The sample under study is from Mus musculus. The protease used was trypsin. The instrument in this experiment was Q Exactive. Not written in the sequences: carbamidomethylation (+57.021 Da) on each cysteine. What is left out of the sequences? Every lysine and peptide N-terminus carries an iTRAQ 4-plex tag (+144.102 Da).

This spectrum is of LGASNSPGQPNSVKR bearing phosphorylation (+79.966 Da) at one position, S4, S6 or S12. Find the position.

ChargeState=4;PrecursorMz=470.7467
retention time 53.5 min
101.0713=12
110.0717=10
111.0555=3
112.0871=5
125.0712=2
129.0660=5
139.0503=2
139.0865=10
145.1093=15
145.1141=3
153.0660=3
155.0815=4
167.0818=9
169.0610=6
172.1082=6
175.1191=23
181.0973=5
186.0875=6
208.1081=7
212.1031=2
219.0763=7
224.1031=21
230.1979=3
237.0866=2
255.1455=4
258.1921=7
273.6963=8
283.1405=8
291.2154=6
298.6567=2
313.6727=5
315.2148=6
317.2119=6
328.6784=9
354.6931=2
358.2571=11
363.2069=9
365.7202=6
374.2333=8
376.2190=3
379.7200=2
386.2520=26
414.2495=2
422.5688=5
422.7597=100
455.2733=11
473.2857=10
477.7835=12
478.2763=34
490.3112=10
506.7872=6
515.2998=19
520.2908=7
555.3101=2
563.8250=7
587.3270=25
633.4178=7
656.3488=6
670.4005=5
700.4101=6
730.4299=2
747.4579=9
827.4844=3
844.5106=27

S6 is the site: LGASNS[Phospho]PGQPNSVKR. When tested against b4 at 473.2857 and b5 at 587.3270, the placement at S6 holds and the placement at S4 does not. The signal assigned to y6++ at 422.7597, y8++ at 515.2998 and y6 at 844.5106 is compatible with S6 and not with S12.

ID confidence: 0.98
Peak assignments:
- 101.0713: imm(Q)
- 112.0871: imm(R-NH3)
- 129.0660: GA internal
- 145.1093: intact tag
- 155.0815: PG internal
- 175.1191: y1
- 186.0875: GQ internal
- 212.1031: PN internal
- 230.1979: a1
- 258.1921: b1
- 273.6963: y3++
- 283.1405: PGQ internal
- 315.2148: b2
- 317.2119: y4++
- 358.2571: a3
- 365.7202: y5-NH3++
- 374.2333: y5++
- 376.2190: y9+++
- 386.2520: b3
- 414.2495: y6-NH3++
- 422.7597: y6++
- 455.2733: b4-H2O
- 473.2857: b4
- 477.7835: y7-H2O++
- 478.2763: y7-NH3++
- 506.7872: y8-NH3++
- 515.2998: y8++
- 555.3101: y9-NH3++
- 563.8250: y9++
- 587.3270: b5
- 633.4178: y4
- 656.3488: b6-H3PO4
- 670.4005: PNSVK internal
- 730.4299: y5-NH3
- 747.4579: y5
- 827.4844: y6-NH3
- 844.5106: y6